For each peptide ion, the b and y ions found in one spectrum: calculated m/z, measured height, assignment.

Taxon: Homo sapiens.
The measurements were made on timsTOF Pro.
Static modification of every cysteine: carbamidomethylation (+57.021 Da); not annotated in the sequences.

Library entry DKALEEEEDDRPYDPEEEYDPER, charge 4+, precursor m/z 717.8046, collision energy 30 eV
(808.3472, 100) y6, (853.3630, 74) b14++, (582.2462, 59) y9++, (401.2143, 58) y3, (1095.4532, 56) b18++, (901.8894, 50) b15++, (472.7140, 50) b8++, (428.2504, 45) b4
(516.2413, 45) y4, (201.1108, 45) y3++, (679.3046, 43) y5, (1030.9320, 39) b17++, (937.3898, 35) y7, (966.4107, 34) b16++, (557.2930, 23) b5, (944.4207, 11) b8

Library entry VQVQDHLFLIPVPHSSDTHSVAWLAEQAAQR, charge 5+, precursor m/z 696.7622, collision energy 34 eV
(773.3900, 100) y7, (445.2518, 77) y4, (573.3104, 42) y5, (1046.0038, 39) y19++, (1080.5836, 36) b9, (354.1772, 35) b6++, (702.3529, 35) y6, (303.1775, 34) y2
(455.2613, 31) b4, (597.3375, 31) b10++, (820.4312, 29) b7, (536.7803, 27) y9++, (1007.5233, 27) b18++, (374.2146, 25) y3, (967.4996, 24) b8, (570.2882, 23) b5
(886.4741, 19) y8, (928.9479, 18) y17++, (707.3471, 16) b6, (1072.5535, 16) y9, (784.4024, 15) y14++, (1143.5906, 7) y10

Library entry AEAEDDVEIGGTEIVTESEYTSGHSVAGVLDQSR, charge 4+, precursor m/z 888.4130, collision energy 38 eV
(1011.9718, 100) y19++, (505.2365, 94) y4, (707.3577, 79) y14++, (656.8339, 71) y13++, (1290.1146, 71) y25++, (1061.5060, 67) y20++, (584.8071, 64) y11++, (774.4105, 58) y7
(853.4106, 54) y16++, (961.4479, 54) y18++, (618.3206, 54) y5, (896.9266, 52) y17++, (1168.6069, 52) y11, (516.1936, 46) b5, (1031.5480, 44) y10, (1118.0480, 44) y21++
(730.2890, 44) b7, (423.2274, 40) y8++, (1316.5488, 35) b13, (944.5160, 26) y9, (401.1667, 24) b4, (859.3316, 20) b8, (845.4476, 15) y8, (1225.6284, 14) y12
(631.2206, 14) b6

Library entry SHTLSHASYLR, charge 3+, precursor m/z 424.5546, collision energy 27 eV
(609.3355, 100) y5, (538.2984, 92) y4, (225.0982, 90) b2, (451.2664, 75) y3, (373.7008, 59) y6++, (439.2299, 59) b4, (326.1459, 55) b3, (833.4265, 51) y7
(746.3944, 36) y6, (526.2620, 34) b5

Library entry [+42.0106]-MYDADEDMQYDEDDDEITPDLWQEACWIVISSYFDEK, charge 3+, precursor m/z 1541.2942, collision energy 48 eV
(875.3781, 100) y7, (1030.9747, 49) y16++, (538.2507, 46) y4, (276.1554, 41) y2, (1659.7190, 40) y27++, (1087.5306, 39) y9, (523.1857, 38) b4, (767.2552, 38) b6
(1087.5168, 36) y17++, (937.9351, 33) y15++, (391.1823, 33) y3, (1304.4446, 32) b10, (788.3461, 31) y6, (701.3141, 30) y5, (882.2822, 30) b7, (337.1216, 29) b2
(873.9058, 28) y14++, (1141.3812, 28) b9, (1244.0804, 27) y20++, (452.1486, 27) b3, (988.4622, 27) y8, (1548.5142, 25) b12, (1300.6226, 25) y21++, (638.2126, 21) b5
(1193.5566, 20) y19++, (1200.6146, 20) y10, (1013.3227, 20) b8, (1546.7246, 9) y12

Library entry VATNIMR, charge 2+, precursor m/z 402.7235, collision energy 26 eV
(634.3341, 100) y5, (705.3712, 86) y6, (533.2864, 68) y4, (419.2435, 40) y3, (306.1594, 36) y2